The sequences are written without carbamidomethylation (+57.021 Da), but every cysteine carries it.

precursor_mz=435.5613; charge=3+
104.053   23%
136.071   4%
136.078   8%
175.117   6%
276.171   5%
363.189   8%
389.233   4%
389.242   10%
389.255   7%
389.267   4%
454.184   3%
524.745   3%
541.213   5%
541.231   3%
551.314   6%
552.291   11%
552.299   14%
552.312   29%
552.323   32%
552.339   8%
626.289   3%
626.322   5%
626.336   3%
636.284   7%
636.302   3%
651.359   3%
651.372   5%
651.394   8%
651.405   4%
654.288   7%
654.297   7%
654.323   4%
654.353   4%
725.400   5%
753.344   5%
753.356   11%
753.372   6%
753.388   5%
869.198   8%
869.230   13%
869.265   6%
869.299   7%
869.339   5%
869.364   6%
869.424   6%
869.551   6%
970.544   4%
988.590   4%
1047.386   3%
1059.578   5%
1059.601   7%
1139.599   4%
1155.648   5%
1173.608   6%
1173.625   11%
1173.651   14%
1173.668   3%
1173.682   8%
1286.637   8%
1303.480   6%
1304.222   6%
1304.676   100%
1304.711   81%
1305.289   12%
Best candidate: MNAHSIVYITR
Estimated probability: 99%
Mods: none; Chemical formula: C57H93N17O16S; Calculated monoisotopic mass: 1303.6707 Da; Share of listed intensity explained: 38%; Backbone bonds with an ion: 9 of 10; Neutral mass: 1303.662 Da
Peak annotations: 104.053 [imm M], 136.078 [imm Y], 175.117 [y1], 276.171 [y2], 389.255 [y3], 454.184 [b4], 541.213 [b5], 552.312 [y4], 636.284 [b6-18], 651.372 [y5], 654.297 [b6], 753.372 [b7], 970.544 [y8-18], 1059.601 [y9], 1155.648 [y10-18], 1173.625 [y10], 1304.676 [precursor]

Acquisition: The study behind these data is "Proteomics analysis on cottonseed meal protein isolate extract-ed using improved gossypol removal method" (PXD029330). The biological material was derived from Gossypium hirsutum. The study developed an alkaline extraction with an acidified ethanol gossypol-removal step to make a cottonseed meal protein isolate fit for human food. Label-free shotgun proteomics compared the isolate before and after gossypol removal, with three biological replicates each. Digestibility fractions from an in vitro pepsin and trypsin/chymotrypsin assay were also profiled. Recorded for this sample: material: cottonseed meal protein isolate; treatment: gossypol removal (phosphoric acid in ethanol). Peptides were produced with trypsin as the protease. MS instrument: TripleTOF 6600.